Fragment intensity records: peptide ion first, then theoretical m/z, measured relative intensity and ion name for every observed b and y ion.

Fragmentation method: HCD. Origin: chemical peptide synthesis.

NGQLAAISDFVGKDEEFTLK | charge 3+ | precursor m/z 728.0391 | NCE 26
147.113 3.00 [y1+]
172.072 7.00 [b2+]
260.197 2.00 [y2+]
300.130 39.99 [b3+]
361.245 2.00 [y3+]
413.214 12.00 [b4+]
484.251 4.00 [b5+]
508.313 3.00 [y4+]
533.774 2.00 [y9++]
555.289 2.00 [b6+]
656.843 3.00 [y11++]
714.356 4.00 [y12++]
757.872 22.00 [y13++]
766.398 2.00 [y6+]
814.414 28.00 [y14++]
849.933 58.01 [y15++]
881.425 2.00 [y7+]
885.451 100.00 [y16++]
941.993 83.01 [y17++]
1006.023 7.00 [y18++]
1009.520 2.00 [y8+]
1034.533 5.00 [y19++]
1066.542 7.00 [y9+]
1165.610 3.00 [y10+]

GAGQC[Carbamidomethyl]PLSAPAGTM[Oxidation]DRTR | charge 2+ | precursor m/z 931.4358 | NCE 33
129.066 13.26 [b2+]
175.119 40.97 [y1+]
186.087 36.13 [b3+]
276.167 27.71 [y2+]
314.146 37.35 [b4+]
432.268 100.00 [y3+]
474.177 34.94 [b5+]
510.748 3.61 [y9++]
546.267 3.61 [y10++]
547.295 9.64 [y4+]
571.229 3.61 [b6+]
684.313 14.45 [b7+]
694.330 4.82 [y5+]
694.851 16.87 [y13++]
771.345 24.10 [b8+]
774.867 12.05 [y14++]
793.856 8.44 [b16++]
842.383 36.13 [b9+]
852.399 3.61 [y7+]
867.406 18.07 [y16++]
923.436 42.16 [y8+]
1020.489 9.64 [y9+]
1067.494 3.61 [b12+]
1091.526 3.61 [y10+]
1178.558 3.61 [y11+]

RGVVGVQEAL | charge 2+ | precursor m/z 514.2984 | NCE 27
132.102 30.00 [y1+]
203.139 31.01 [y2+]
284.682 17.00 [b6++]
313.198 6.00 [b3+]
332.182 5.00 [y3+]
348.711 37.01 [b7++]
412.267 18.99 [b4+]
413.233 79.00 [b8++]
448.751 12.00 [b9++]
460.240 5.00 [y4+]
469.288 18.01 [b5+]
568.357 81.98 [b6+]
696.415 75.00 [b7+]
825.458 100.00 [b8+]
896.495 42.99 [b9+]

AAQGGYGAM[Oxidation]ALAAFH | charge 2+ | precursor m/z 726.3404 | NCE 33
136.074 33.01 [Imm-Y]
143.081 34.01 [b2+]
156.077 100.00 [y1+]
271.140 18.01 [b3+]
303.145 46.00 [y2+]
328.162 10.00 [b4+]
374.182 40.99 [y3+]
385.183 9.00 [b5+]
388.692 3.00 [y7++]
424.210 3.00 [y8++]
445.219 52.98 [y4+]
452.721 2.00 [y9++]
534.253 6.00 [y10++]
548.246 4.00 [b6+]
558.303 22.00 [y5+]
591.274 1.00 [y12++]
629.341 21.00 [y6+]
655.303 3.00 [y13++]
676.305 2.00 [b8+]
776.376 15.00 [y7+]
823.340 1.00 [b9+]
847.413 12.00 [y8+]
894.377 1.00 [b10+]
904.435 33.01 [y9+]
1007.461 2.00 [b11+]
1067.498 10.00 [y10+]
1124.519 10.00 [y11+]
1181.541 24.00 [y12+]

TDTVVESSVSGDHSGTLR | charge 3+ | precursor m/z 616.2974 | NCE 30
175.119 17.00 [y1+]
217.082 42.99 [b2+]
318.130 31.01 [b3+]
335.685 2.00 [y6++]
417.198 12.00 [b4+]
446.272 6.00 [y4+]
465.225 15.00 [y9++]
514.760 4.00 [y10++]
516.266 3.00 [b5+]
533.304 11.00 [y5+]
558.276 18.99 [y11++]
601.792 50.98 [y12++]
666.313 58.01 [y13++]
670.363 17.00 [y6+]
715.847 100.00 [y14++]
765.381 20.00 [y15++]
815.905 18.99 [y16++]
842.411 20.00 [y8+]
929.444 46.00 [y9+]
1028.512 12.00 [y10+]
1115.544 13.00 [y11+]
1202.576 12.00 [y12+]

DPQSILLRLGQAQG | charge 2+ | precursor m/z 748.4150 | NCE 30
204.098 18.01 [y2+]
213.087 15.00 [b2+]
275.135 15.00 [y3+]
341.146 24.00 [b3+]
403.194 3.00 [y4+]
428.178 36.01 [b4+]
460.215 3.00 [y5+]
541.262 11.00 [b5+]
547.322 3.00 [b10++]
573.299 6.00 [y6+]
611.351 6.00 [b11++]
646.870 6.00 [b12++]
654.346 25.00 [b6+]
690.902 8.00 [y13++]
729.400 49.00 [y7+]
767.430 9.00 [b7+]
842.484 58.98 [y8+]
923.531 18.99 [b8+]
955.568 100.00 [y9+]
1036.615 11.00 [b9+]
1068.652 43.99 [y10+]
1093.636 7.00 [b10+]
1155.684 58.98 [y11+]
1221.695 14.00 [b11+]
1283.743 13.00 [y12+]
1292.732 15.00 [b12+]

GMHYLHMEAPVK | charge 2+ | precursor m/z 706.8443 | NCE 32
147.113 37.01 [y1+]
189.069 2.00 [b2+]
246.181 10.00 [y2+]
326.128 100.00 [b3+]
343.234 62.99 [y3+]
370.171 8.00 [b6++]
414.271 42.99 [y4+]
435.691 7.00 [b7++]
489.191 43.99 [b4+]
500.212 21.00 [b8++]
535.731 47.00 [b9++]
543.314 15.00 [y5+]
544.284 5.00 [y9++]
584.257 21.00 [b10++]
602.276 28.00 [b5+]
612.813 60.01 [y10++]
633.792 4.00 [b11++]
674.354 24.00 [y6+]
739.334 23.00 [b6+]
811.413 52.00 [y7+]
870.375 16.00 [b7+]
924.497 50.00 [y8+]
999.418 24.00 [b8+]
1070.455 37.99 [b9+]
1087.560 46.00 [y9+]
1167.507 3.00 [b10+]
1224.619 6.00 [y10+]
1266.576 6.00 [b11+]

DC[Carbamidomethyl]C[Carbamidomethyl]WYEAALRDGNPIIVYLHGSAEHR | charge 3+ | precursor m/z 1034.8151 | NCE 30
175.119 20.00 [y1+]
276.065 21.00 [b2+]
312.178 39.99 [y2+]
397.189 30.00 [y7++]
436.096 32.01 [b3+]
441.220 3.00 [y3+]
453.731 5.00 [y8++]
535.262 14.00 [y9++]
584.797 6.00 [y10++]
599.290 13.00 [y5+]
622.175 8.00 [b4+]
641.339 5.00 [y11++]
656.311 79.00 [y6+]
746.407 4.00 [y13++]
785.238 9.00 [b5+]
793.370 100.00 [y7+]
806.319 30.00 [b13++]
854.846 20.00 [b14++]
906.454 39.99 [y8+]
911.388 21.00 [b15++]
1069.517 58.01 [y9+]
1095.082 24.00 [y20++]
1159.604 29.00 [y21++]
1168.586 49.00 [y10+]
1241.135 36.01 [y22++]
1281.670 33.01 [y11+]
1334.175 6.00 [y23++]
1394.754 4.00 [y12+]
1414.190 10.00 [y24++]
1611.631 21.00 [b13+]

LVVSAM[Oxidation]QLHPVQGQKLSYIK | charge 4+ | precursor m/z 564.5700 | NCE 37
147.113 54.98 [y1+]
213.160 100.00 [b2+]
260.197 25.00 [y2+]
423.260 10.00 [y3+]
468.779 3.00 [y8++]
510.292 25.00 [y4+]
532.809 4.00 [y9++]
582.343 8.00 [y10++]
595.994 7.00 [y15+++]
596.331 10.00 [b11++]
617.333 5.00 [b6+]
619.673 11.00 [y16+++]
623.376 21.00 [y5+]
630.869 54.00 [y11++]
648.684 10.00 [y17+++]
688.871 4.00 [b13++]
699.399 27.00 [y12++]
751.471 21.00 [y6+]
755.941 12.00 [y13++]
819.970 12.00 [y14++]
893.488 16.00 [y15++]
929.006 11.00 [y16++]
936.551 23.00 [y8+]
972.522 27.00 [y17++]
1064.610 18.01 [y9+]
1163.678 8.00 [y10+]
1260.731 71.00 [y11+]
1397.790 12.00 [y12+]